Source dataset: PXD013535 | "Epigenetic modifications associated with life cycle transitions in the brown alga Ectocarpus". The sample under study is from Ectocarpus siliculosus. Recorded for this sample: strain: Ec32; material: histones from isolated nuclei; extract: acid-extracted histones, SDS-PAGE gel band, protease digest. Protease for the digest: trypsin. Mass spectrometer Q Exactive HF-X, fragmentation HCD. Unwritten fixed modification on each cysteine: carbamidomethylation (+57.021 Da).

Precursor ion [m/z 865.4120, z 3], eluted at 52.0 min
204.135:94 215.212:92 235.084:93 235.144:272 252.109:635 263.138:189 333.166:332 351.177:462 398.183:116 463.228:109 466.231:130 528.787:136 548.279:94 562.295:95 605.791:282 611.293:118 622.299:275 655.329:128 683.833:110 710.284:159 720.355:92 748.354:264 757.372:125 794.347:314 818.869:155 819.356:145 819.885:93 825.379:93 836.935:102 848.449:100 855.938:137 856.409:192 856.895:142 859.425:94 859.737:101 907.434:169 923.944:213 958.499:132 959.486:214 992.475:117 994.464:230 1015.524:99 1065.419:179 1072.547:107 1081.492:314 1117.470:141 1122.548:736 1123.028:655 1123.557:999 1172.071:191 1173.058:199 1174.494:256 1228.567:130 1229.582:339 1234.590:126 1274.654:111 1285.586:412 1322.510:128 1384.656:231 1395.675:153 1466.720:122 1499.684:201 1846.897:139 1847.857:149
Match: HNVPYHPLHDVGFSSLGDMQSTR (prob. 0.99)
Formula: C113H168N34O35S | Theoretical neutral mass: 2593.2132 Da | Mass error: +0.4 ppm | Explained intensity: 53% | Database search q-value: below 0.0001 | Organism: Ectocarpus siliculosus | Measured neutral mass: 2593.214 Da | Order not shown by the fragments: H1-N2, P4-Y5, P7-L8, G17-D18, M19-R23
Marked peaks:
- 1122.548: y20^2+
- 252.109: b2
- 351.177: b3
- 1285.586: y12
- 333.166: b3-H2O
- 794.347: y7
- 1081.492: y10
- 605.791: b10^2+
- 622.299: y5
- 748.354: b6
- 1384.656: y13
- 994.464: y9
- 923.944: y17^2+
- 1499.684: y14
- 1172.071: y21^2+
- 907.434: y8
- 818.869: y15^2+
- 1846.897: y17
- 958.499: b8
- 1228.567: y11
- 655.329: b11^2+
- 757.372: b13^2+
- 611.293: b5
- 992.475: y18^2+
- 398.183: int. PYH
- 683.833: b12^2+
- 463.228: int. PLHD
- 859.737: p-NH3^3+
- 548.279: b9^2+
- 235.084: b2-NH3
- 720.355: a6